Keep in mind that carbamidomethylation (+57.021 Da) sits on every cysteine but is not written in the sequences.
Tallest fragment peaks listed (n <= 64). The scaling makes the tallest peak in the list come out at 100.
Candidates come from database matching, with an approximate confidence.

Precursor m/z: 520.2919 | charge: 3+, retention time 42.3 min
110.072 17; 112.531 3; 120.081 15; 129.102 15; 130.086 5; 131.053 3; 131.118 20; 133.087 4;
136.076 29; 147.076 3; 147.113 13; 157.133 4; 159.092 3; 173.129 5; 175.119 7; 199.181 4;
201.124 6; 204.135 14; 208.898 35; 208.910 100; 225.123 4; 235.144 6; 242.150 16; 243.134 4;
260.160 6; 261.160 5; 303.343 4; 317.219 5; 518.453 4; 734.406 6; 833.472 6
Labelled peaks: 147.11 [y1], 204.14 [y2], 317.22 [y3], 734.41 [y8], 833.47 [y9], 242.15 [b2], 129.10 [y1-H2O], 130.09 [y1-NH3], 225.12 [b2-NH3], 110.07 [imm. H], 120.08 [imm. F]
Possible sequences:
- LQFSHIVSSATALGK - highly likely, 90%
PTMs: none
Calculated monoisotopic mass: 1557.8515 Da
Precursor error: +1.5 ppm
Share of listed intensity explained: 31%
Bond coverage: 6 of 14
Order not shown by the fragments: L1-Q2, F3-I6, S8-A12

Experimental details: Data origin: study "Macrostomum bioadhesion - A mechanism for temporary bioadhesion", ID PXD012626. Organism: Macrostomum lignano. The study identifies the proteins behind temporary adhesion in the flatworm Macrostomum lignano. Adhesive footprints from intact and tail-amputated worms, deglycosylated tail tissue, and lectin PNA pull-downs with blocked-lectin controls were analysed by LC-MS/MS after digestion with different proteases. Sample conditions: strain: DV1; material: tail tissue; extract: deglycosylated. Digestion: trypsin. Fragmentation: HCD; instrument: Q Exactive.